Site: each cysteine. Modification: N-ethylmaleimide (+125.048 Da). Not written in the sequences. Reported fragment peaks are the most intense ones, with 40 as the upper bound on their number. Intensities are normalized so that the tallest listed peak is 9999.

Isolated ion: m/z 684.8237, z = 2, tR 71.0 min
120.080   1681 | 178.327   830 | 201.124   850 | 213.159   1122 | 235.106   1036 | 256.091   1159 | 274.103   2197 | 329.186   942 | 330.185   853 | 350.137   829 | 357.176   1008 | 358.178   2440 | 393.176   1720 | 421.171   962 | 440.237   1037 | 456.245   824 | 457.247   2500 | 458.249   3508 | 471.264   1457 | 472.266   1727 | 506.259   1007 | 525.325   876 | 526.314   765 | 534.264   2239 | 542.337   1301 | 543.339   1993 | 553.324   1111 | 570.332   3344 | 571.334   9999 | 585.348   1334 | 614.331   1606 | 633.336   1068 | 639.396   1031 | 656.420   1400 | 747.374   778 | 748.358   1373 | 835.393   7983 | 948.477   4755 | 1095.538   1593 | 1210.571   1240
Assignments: imm. F (120.080) | b3-H2O+ (256.091) | b3+ (274.103) | internal-SDF (350.137) | a4+ (393.176) | b4+ (421.171) | y5+ (633.336) | y6+ (748.358) | y8+ (948.477) | y9+ (1095.538) | y10+ (1210.571)
Sequences that fit:
#1 ASDFLSN(+0.98)VSNWK [0.98]
Calculated monoisotopic mass: 1367.6357 Da | Precursor error: -2.1 ppm | Intensity explained: 25% | Bond coverage: 5 of 11 | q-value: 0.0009 | Stretches of unproven order: A1-S2, L5-S6, V8-K12

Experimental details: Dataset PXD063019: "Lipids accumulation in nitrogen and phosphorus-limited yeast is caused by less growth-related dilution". The study's record names Yarrowia lipolytica and Rhodotorula toruloides. The proteins underwent trypsin digestion. Which fragmentation method? HCD.